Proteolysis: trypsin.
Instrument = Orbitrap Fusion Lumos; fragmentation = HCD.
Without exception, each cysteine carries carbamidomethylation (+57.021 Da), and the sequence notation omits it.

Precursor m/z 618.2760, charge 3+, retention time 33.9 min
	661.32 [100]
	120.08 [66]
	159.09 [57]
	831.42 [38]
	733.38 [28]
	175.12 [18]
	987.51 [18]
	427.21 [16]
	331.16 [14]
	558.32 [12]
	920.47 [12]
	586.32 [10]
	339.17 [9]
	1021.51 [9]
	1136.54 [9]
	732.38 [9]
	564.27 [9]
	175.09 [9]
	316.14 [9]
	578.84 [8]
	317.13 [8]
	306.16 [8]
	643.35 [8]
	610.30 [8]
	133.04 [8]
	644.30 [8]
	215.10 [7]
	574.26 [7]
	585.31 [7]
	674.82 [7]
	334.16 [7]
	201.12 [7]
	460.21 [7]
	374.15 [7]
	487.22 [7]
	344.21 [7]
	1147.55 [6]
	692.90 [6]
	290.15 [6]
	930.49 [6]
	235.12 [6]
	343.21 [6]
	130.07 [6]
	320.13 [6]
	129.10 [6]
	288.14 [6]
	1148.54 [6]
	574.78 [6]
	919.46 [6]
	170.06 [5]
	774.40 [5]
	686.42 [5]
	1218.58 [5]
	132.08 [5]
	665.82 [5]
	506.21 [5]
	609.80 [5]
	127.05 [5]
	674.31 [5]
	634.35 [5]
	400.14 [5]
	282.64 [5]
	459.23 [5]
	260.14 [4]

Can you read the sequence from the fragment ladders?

Precursor m/z 618.2760, charge 3+, neutral mass 1851.806 Da.

The y series goes from the C-terminus, and its starting value is water plus a proton (19.018):
y1 175.12: +156.10 = R
y2 290.15: +115.03 = D
y3 427.21: +137.06 = H
y4 564.27: +137.06 = H
y5 661.32: +97.05 = P
y6 774.40: +113.08 = L/I
y7 831.42: +57.02 = G
y8 930.49: +99.07 = V
y9 987.51: +57.02 = G
y10 1147.55: +160.04 = C(+57.02)
y11 1218.58: +71.03 = A
From the last y ion to the intact peptide (MH+): 634.23 = a gap, left open

b series (read from the N-terminus; start 1.007, a proton):
b ion 320.13: +319.12 = a gap, left open
b ion 506.21: +186.08 = W

Joining the ladders at b 506.21 and y 1218.58: 129.03 = E

Combined: <gap 319.12>WEACGVGLPHHDR. These steps give only the mass of each gap. L stands for leucine or isoleucine, which have the same mass.

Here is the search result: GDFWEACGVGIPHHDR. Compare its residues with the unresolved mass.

The gap of 319.12 is GDF, calculated 319.117.
Total: 1851.811 Da calculated, 1851.806 Da from the precursor.

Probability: 99%
Explained peaks: y5 = 661.32 | imm F = 120.08 | imm W = 159.09 | y7 = 831.42 | y1 = 175.12 | y9 = 987.51 | y3 = 427.21 | y5++ = 331.16 | y4 = 564.27 | internal FW-CO = 306.16 | imm C(cam) = 133.04 | y5-NH3 = 644.30 | y10++ = 574.26 | internal FW = 334.16 | internal CGVG = 374.15 | y10 = 1147.55 | y2 = 290.15 | y8 = 930.49 | internal PH = 235.12 | b3 = 320.13 | y6 = 774.40 | y11 = 1218.58 | b4 = 506.21 | y11++ = 609.80 | y12++ = 674.31 | y4++ = 282.64